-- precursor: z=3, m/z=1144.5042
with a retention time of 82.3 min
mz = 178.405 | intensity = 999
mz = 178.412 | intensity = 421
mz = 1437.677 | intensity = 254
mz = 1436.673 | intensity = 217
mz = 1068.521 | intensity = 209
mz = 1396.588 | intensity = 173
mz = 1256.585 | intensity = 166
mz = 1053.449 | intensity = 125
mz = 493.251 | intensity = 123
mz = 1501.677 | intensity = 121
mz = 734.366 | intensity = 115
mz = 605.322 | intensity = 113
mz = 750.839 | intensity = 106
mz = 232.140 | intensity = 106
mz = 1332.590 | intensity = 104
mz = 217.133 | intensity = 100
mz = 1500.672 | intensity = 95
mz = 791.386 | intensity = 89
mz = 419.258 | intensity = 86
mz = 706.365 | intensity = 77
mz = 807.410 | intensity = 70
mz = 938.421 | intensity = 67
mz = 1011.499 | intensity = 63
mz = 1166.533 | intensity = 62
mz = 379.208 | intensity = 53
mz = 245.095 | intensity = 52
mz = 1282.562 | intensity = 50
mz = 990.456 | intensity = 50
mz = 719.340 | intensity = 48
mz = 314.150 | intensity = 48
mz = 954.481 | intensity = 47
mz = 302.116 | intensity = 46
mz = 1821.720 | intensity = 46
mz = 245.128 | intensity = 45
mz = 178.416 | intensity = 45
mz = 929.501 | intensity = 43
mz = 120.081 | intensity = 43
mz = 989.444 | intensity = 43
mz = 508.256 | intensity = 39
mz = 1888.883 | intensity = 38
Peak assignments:
* 120.08 = imm(F)
* 217.13 = internal PF-CO
* 232.14 = y2
* 245.10 = internal PM[+15.9949]
* 245.13 = internal PF
* 302.12 = internal PM[+15.9949]G
* 379.21 = y3
* 419.26 = b1
* 493.25 = y4
* 605.32 = b3
* 706.37 = y6
* 734.37 = b4
* 750.84 = y14^2+
* 791.39 = b5
* 807.41 = y7
* 938.42 = b6
* 954.48 = y8
* 989.44 = b7-CH4SO
* 990.46 = b7-CH4SO 13C
* 1011.50 = y9
* 1053.45 = b7
* 1068.52 = y10
* 1166.53 = b8
* 1256.59 = y12
* 1332.59 = b10-CH4SO
* 1396.59 = b10
* 1436.67 = y14-CH4SO
* 1437.68 = y14-CH4SO 13C
* 1500.67 = y14
* 1501.68 = y14 13C
Proposed peptides: {"[+304.2071]-NGEEGM[+15.9949]DIDDPFSGFPM[+15.9949]GMGGFTNVNFGR": "very strong, 98%"}
Mods: a TMTpro tag on the N-terminus, oxidation on M6 and oxidation on M17; Calculated monoisotopic mass: 3430.4865 Da; Intensity explained: 63%; Cleavages seen: 18 of 28; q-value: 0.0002; Protein: DnaJ homolog subfamily B member 1 (DNAJB1, P25685); Protein positions: 120-148; Taxon: Homo sapiens; Precursor neutral mass: 3430.491 Da; Residues the ladder does not order: G2-E3, P11-F15, P16-M17, G18-M19, N24-V25, G28-R29

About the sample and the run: Source species: Homo sapiens. The proteins were cleaved with trypsin. Measured on Orbitrap Fusion Lumos (HCD).